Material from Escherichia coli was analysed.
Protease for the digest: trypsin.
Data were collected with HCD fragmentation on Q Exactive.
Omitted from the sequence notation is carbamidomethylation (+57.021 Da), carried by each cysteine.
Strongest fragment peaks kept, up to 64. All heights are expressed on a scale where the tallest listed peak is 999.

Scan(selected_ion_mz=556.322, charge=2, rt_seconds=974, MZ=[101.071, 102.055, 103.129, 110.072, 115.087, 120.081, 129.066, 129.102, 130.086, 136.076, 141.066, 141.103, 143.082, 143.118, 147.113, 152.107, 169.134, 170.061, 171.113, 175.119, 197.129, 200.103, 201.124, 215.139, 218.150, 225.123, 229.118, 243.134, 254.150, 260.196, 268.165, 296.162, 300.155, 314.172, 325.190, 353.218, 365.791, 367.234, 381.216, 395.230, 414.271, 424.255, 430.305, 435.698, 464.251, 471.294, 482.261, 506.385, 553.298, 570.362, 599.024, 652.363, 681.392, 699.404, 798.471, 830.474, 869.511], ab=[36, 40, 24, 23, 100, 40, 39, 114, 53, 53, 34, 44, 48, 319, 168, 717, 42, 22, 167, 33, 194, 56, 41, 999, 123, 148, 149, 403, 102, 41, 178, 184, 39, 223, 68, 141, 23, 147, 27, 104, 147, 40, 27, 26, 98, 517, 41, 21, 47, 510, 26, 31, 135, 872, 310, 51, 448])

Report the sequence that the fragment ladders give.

Precursor: m/z 556.322; charge: 2+; neutral mass: 1110.629 Da.

Beginning at water plus a proton (19.018), read the y ions from the C-terminus:
y1 147.113: +128.095 = K
y2 218.150: +71.037 = A
y? 414.271: +196.121 = a gap consistent with P + V
y? 471.294: +57.023 = G
y? 570.362: +99.068 = V
y? 699.404: +129.042 = E
y? 798.471: +99.067 = V
y? 869.511: +71.040 = A
Between the last y ion and the whole peptide (MH+): 242.13 = a gap consistent with E + L/I, or K + N

b ladder (N-terminus first), start = proton (1.007):
b2 243.134: +242.127 = a gap consistent with E + L/I, or K + N
b3 314.172: +71.038 = A

Sequence with mass gaps: [242.127 Da]AVEVG[196.121 Da]AK.

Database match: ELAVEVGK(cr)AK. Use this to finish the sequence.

242.127 = EL (calculated 242.127)
196.121 = K(cr) (calculated 196.121)
The whole peptide comes to 1110.628 Da, against 1110.629 measured.

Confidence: 0.99
Marked peaks:
ion	m/z
a1	102.06
y1-H2O	129.10
y1-NH3	130.09
int(AV-CO)	143.12
y1	147.11
int(AV)	171.11
y2-NH3	201.12
a2	215.14
y2	218.15
b2-H2O	225.12
int(VE)	229.12
b2	243.13
int(GK(cr))	254.15
int(K(cr)A)	268.17
b3-H2O	296.16
int(AVE)	300.16
b3	314.17
int(GK(cr)A)	325.19
int(VGK(cr))	353.22
b4-H2O	395.23
y3	414.27
int(VGK(cr)A)	424.26
y4	471.29
int(EVGK(cr))	482.26
y5	570.36
y6-H2O	681.39
y6	699.40
y7	798.47
y8	869.51